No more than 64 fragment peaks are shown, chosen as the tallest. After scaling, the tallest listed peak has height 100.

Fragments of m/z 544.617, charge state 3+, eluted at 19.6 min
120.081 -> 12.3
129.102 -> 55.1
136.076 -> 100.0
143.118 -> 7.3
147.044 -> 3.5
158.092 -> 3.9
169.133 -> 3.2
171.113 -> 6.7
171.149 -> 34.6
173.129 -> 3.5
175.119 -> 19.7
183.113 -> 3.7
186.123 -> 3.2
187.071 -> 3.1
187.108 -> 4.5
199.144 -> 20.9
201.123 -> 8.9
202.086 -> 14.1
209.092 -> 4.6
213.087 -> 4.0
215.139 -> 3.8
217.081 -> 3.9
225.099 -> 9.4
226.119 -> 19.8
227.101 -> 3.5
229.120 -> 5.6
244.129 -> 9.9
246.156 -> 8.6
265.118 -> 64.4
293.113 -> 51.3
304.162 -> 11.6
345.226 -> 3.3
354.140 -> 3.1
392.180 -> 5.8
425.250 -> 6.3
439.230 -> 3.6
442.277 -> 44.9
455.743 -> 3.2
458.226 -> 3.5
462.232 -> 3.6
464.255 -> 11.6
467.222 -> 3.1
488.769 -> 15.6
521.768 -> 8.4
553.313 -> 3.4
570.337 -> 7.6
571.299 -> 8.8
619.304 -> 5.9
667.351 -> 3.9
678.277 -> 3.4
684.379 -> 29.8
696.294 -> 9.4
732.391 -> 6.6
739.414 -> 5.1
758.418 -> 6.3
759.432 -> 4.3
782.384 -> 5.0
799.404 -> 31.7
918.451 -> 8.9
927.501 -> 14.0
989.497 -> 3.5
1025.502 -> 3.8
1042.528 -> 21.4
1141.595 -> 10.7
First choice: YEVVVDKDNQPVAR
How sure: 99%
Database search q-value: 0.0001
Order not shown by the fragments: Y1-E2
Fragment assignments:
136.076 → Y immonium
265.118 → a_2
293.113 → b_2
442.277 → y_4
171.149 → internal VV-CO
799.404 → y_7
684.379 → y_6
1042.528 → y_9
199.144 → internal VV
226.119 → internal QP
175.119 → y_1
927.501 → y_8
464.255 → y_8++
1141.595 → y_10
244.129 → internal DK
201.123 → internal EV-CO
571.299 → y_10++
246.156 → y_2
521.768 → y_9++
570.337 → y_5
143.118 → internal VA-CO
171.113 → internal VA
425.250 → y_4-NH3
392.180 → b_3
229.120 → internal EV
782.384 → y_7-NH3
158.092 → y_1-NH3
667.351 → y_6-NH3
1025.502 → y_9-NH3
439.230 → internal NQPV
458.226 → internal VDKD
553.313 → y_5-NH3
345.226 → y_3
455.743 → y_8-NH3++

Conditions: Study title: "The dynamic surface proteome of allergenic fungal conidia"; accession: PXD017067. Live conidia washed in ammonium bicarbonate, shaved with trypsin for 5 min, filtered and dried; secreted proteins purified by C4 SPE and digested. Nano-RSLC C18 reversed-phase, Q Exactive Plus/HF, positive mode, Top10 DDA with HCD. Sample conditions: organism: Alternaria alternata; material: resting conidia. Protease used: trypsin.